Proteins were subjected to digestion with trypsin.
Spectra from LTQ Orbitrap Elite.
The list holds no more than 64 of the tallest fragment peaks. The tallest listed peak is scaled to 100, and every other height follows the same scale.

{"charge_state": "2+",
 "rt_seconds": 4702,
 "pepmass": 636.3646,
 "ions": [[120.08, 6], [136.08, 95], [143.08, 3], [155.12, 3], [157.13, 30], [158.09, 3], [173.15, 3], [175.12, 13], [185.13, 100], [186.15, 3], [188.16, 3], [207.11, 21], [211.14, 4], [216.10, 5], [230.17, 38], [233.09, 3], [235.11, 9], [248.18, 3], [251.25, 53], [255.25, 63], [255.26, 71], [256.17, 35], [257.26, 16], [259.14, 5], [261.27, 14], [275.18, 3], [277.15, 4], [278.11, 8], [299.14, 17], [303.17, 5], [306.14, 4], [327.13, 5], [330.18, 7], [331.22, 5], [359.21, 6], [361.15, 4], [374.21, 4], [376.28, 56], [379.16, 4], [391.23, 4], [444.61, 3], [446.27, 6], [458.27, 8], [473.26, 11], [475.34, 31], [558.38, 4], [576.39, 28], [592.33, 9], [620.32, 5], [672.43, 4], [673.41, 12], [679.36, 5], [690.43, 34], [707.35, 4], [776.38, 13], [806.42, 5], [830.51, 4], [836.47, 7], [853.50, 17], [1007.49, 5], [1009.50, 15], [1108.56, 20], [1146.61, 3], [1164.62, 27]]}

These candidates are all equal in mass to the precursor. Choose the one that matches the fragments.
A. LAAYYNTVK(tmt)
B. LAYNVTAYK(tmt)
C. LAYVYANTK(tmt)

A (LAAYYNTVK(tmt)).

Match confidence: almost certain
Marked peaks: [(136.08, "immonium Y"), (143.08, "int AA"), (157.13, "a2+"), (185.13, "b2+"), (207.11, "int AY-CO"), (216.10, "int NT"), (230.17, "tag ion"), (235.11, "int AY"), (256.17, "b3+"), (278.11, "int YN"), (299.14, "int YY-CO"), (306.14, "int AAY"), (327.13, "int YY"), (361.15, "int YNT-H2O"), (376.28, "y1+"), (379.16, "int YNT"), (475.34, "y2+"), (558.38, "y3-H2O+"), (576.39, "y3+"), (672.43, "y4-H2O+"), (673.41, "y4-NH3+"), (690.43, "y4+"), (836.47, "y5-NH3+"), (853.50, "y5+")]